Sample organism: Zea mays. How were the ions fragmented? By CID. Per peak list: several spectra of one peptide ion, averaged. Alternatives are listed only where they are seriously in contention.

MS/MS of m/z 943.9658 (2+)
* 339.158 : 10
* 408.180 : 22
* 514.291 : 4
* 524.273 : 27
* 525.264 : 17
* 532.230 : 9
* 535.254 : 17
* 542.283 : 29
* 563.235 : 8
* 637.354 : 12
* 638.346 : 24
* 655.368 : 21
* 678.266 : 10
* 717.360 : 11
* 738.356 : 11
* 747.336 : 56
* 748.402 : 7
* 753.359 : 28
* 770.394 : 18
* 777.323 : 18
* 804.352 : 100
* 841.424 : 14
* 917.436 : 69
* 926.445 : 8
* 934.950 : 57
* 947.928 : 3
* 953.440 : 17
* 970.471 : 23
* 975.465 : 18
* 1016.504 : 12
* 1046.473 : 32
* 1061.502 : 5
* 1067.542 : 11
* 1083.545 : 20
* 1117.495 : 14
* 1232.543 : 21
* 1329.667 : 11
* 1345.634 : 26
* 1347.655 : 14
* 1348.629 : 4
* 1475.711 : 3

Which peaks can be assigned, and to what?
535.254 is y4+ | 747.336 is y6+ | 804.352 is y7+ | 917.436 is y8+ | 1046.473 is y9+ | 1117.495 is y10+ | 1232.543 is y11+ | 1345.634 is y12+ | 542.283 is b5+ | 655.368 is b6+ | 770.394 is b7+ | 841.424 is b8+ | 970.471 is b9+ | 1083.545 is b10+ | 339.158 is b3-NH3+ | 524.273 is b5-H2O+ | 525.264 is b5-NH3+ | 637.354 is b6-H2O+ | 638.346 is b6-NH3+ | 753.359 is b7-NH3+ | 953.440 is b9-NH3+ | 514.291 is a5+ | 934.950 is precursor-H2O++

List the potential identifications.
QLNSVLDAELGPDWSSR
Probability correct: 0.99

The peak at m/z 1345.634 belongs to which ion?
The ion at m/z 1345.634 is y12+, corresponding to the last 12 residues (LDAELGPDWSSR), charge 1+.

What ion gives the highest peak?
m/z 804.352 is labelled y7+, which refers to the last 7 residues (GPDWSSR), charge 1+.

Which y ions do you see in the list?
y4, y6, y7, y8, y9, y10, y11 and y12.